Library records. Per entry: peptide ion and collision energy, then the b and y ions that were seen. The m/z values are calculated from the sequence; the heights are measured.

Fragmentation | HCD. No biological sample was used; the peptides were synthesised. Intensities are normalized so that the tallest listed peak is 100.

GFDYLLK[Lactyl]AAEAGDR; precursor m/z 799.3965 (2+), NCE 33
175.119 49 y1
205.097 16 b2
290.146 3 y2
320.124 57 b3
347.167 8 y3
418.204 35 y4
483.187 7 b4
547.247 23 y5
596.271 14 b5
618.284 41 y6
689.321 96 y7
889.437 94 y8
1002.521 100 y9
1115.605 43 y10
1278.669 14 y11
1393.696 6 y12

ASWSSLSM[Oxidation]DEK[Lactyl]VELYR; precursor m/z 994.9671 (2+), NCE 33
159.076 20 b2
175.119 100 y1
338.182 50 y2
345.156 11 b3
432.188 9 b4
451.266 67 y3
519.220 4 b5
580.309 80 y4
679.319 2 y10²⁺
679.377 47 y5
879.493 44 y6
1008.536 57 y7
1123.563 52 y8
1270.598 16 y9
1357.630 38 y10
1470.714 7 y11
1557.746 8 y12

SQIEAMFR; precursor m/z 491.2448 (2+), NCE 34
175.119 28 y1
216.098 79 b2
322.187 8 y2
329.182 4 b3
453.228 9 y3
524.265 48 y4
653.308 75 y5
766.392 100 y6

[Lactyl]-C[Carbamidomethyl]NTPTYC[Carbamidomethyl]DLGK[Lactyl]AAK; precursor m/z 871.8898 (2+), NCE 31
147.113 100 y1
218.150 28 y2
289.187 64 y3
489.303 15 y4
546.325 35 y5
659.409 12 y6
763.319 2 b12²⁺
969.344 2 b7
1198.577 22 y10

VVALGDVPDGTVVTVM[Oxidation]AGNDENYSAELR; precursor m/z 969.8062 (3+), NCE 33
175.119 60 y1
199.144 60 b2
270.181 77 b3
288.161 11 y5²⁺
288.203 39 y2
383.265 13 b4
417.246 15 y3
488.283 21 y4
555.314 29 b6
575.315 35 y5
654.382 36 b7
738.378 25 y6
852.421 27 y7
981.464 36 y8
1024.531 16 b11
1096.491 32 y9
1210.533 33 y10
1267.555 100 y11
1338.592 62 y12
1485.627 31 y13
1685.744 18 y15